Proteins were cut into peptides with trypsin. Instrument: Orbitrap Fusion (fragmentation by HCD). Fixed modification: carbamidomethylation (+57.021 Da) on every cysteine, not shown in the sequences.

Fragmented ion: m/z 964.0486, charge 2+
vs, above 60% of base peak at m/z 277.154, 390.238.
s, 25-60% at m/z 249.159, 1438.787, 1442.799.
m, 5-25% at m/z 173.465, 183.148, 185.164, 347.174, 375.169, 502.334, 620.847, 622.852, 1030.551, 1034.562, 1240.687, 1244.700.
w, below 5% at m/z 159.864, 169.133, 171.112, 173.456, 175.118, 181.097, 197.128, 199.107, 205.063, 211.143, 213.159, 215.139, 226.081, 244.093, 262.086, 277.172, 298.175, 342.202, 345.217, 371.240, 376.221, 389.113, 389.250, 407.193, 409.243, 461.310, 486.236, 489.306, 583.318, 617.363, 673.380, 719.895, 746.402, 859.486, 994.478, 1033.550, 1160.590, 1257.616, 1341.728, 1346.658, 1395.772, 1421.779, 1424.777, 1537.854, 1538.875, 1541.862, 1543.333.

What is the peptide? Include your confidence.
{"LYLVPTPIGNLEDITLR": 0.98}

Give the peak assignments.
y1 175.118; y3 389.250; y4 502.334; y5 617.363; y6 746.402; y7 859.486; y9 1030.551; y11 1240.687; y11^2+ 620.847; y12 1341.728; y13 1438.787; y13^2+ 719.895; y14 1537.854; b2 277.154; b3 390.238; b4 489.306; y3-H2O 371.240; a2 249.159; a4 461.310; internal VP-CO 169.133; internal IG 171.112; internal PT-H2O 181.097; internal PI-CO 183.148; internal LV-CO 185.164; internal VP 197.128; internal PT 199.107; internal PI 211.143; internal LV 213.159; internal IT 215.139; internal VPT 298.175; internal YLV 376.221; internal PTPI 409.243

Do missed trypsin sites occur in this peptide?
Missed sites: 0.

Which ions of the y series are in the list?
y1, y3, y4, y5, y6, y7, y9, y11, y12, y13 and y14.

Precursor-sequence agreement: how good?
The theoretical m/z is 964.0486, which gives an error of 0.0 ppm.